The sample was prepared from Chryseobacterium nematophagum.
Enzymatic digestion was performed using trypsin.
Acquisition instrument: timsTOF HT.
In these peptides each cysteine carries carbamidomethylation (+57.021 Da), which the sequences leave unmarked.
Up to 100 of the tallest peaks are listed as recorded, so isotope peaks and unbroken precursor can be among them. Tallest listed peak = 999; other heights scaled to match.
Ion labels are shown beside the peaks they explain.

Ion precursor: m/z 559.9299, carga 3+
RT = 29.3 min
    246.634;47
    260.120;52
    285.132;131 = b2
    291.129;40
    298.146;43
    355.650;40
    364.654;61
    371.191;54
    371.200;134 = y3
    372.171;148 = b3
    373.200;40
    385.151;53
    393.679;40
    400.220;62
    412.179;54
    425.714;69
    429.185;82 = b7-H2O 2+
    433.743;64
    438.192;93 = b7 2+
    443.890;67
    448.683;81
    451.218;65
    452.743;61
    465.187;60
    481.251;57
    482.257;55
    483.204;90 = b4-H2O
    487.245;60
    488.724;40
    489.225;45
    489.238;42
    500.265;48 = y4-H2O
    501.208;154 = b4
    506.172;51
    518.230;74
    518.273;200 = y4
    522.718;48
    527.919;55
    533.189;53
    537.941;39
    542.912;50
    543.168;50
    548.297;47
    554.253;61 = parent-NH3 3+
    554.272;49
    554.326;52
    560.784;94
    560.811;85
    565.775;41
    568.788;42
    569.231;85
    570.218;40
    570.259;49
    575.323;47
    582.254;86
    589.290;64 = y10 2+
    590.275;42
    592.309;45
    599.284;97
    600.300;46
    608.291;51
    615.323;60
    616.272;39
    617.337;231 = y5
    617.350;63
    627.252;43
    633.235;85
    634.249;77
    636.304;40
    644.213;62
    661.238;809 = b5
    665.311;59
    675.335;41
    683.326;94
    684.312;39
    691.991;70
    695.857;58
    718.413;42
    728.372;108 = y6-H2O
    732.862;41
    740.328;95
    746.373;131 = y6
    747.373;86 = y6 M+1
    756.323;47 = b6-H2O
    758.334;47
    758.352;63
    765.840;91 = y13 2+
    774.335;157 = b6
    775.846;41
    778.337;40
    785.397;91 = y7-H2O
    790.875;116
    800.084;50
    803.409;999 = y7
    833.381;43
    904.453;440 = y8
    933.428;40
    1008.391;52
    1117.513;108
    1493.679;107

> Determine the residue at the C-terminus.
K, that is, lysine.

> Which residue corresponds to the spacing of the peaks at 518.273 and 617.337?
A residue mass of 99.068, that of valine (V), matches the observed gap of 99.064.

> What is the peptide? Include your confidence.
FHSECITGEVFHSK (prob. 99%)

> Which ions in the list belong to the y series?
y3, y4, y5, y6, y7, y8, y10 and y13.

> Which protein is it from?
GTP cyclohydrolase-2 (ribA, A0A3M7TB54), residues 50 to 63.